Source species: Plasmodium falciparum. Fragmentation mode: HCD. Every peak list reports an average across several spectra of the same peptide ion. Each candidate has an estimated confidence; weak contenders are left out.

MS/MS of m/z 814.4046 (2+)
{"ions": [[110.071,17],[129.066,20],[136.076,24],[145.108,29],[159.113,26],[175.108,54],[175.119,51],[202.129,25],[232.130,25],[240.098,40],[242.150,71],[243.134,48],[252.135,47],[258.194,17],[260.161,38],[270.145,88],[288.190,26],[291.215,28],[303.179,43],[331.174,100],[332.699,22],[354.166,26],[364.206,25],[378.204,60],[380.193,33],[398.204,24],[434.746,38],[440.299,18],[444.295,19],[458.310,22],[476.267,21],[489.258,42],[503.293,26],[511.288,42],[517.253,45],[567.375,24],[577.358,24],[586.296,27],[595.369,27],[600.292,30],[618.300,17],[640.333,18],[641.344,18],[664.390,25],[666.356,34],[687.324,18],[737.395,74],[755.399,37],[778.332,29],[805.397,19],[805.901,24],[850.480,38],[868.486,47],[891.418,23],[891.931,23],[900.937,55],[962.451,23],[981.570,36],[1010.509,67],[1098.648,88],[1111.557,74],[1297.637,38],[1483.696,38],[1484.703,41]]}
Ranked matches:
  (itraq4)-GEWTC(cam)IAYSQLR (confident, 99%)
Elemental formula: C69[13C]3H110N19[15N]O21S
Order not fixed by the main ion series: S9-L11
Ion assignments: b_2 = 331.174 | y_9 = 1111.557 | y_6 = 737.395 | y_8 = 1010.509 | y_1 = 175.119 | b_3 = 517.253 | a_2 = 303.179 | a_3 = 489.258 | y_10 = 1297.637 | y_7 = 850.480 | y_5 = 666.356 | b_4-H2O = 600.292 | b_5 = 778.332 | tag ion = 145.108 | y_4 = 503.293 | b_1 = 202.129 | parent-H2O 2+ isotope = 805.901 | Y immonium = 136.076 | b_6 = 891.418 | b_7 = 962.451 | parent-H2O 2+ = 805.397 | b_4 = 618.300